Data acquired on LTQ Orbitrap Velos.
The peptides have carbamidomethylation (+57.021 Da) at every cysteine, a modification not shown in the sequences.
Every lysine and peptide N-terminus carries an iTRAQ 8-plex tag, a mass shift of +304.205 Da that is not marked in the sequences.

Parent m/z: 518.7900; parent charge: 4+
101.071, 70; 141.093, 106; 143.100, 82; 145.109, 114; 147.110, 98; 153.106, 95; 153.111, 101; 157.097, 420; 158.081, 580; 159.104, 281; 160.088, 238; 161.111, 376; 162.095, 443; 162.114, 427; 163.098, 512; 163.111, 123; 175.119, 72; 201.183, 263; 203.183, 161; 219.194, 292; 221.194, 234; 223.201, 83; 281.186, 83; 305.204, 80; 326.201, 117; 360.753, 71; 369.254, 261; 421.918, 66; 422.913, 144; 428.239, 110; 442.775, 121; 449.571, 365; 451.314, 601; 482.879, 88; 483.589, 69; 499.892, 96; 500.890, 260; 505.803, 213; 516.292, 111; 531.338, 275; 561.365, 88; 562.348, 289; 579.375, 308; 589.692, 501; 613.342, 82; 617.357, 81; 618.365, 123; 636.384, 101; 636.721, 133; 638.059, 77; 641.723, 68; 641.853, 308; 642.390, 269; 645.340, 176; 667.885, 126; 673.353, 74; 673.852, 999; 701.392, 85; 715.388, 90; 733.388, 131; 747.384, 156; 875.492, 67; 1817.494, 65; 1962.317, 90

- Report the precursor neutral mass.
  2071.131 Da, from (m/z − 1.00728) × 4.

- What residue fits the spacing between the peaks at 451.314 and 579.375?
  Peak-to-peak difference 128.061; matches glutamine (Q), residue mass 128.059.

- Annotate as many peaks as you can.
  y(1) 451.314
y(2) 579.375
b(1) 2+ 369.254
b(2) 2+ 442.775
b(3) 2+ 516.292
b(6) 2+ 645.340
b(7) 2+ 673.852
b(8) 2+ 747.384
y(2)-H2O 561.365
y(2)-NH3 562.348
imm. Q 101.071

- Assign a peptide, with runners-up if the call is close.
  KM[+15.9949]M[+15.9949]GSNGFQK (confidence 0.99)

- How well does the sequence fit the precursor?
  -0.7 ppm, based on a calculated m/z of 518.7903.

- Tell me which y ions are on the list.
  y1 and y2.

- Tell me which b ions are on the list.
  b1, b2, b3, b6, b7 and b8.

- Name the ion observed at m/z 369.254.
  Ion: b(1) 2+. m/z: 369.254. Corresponds to the first residue (K), charge 2+.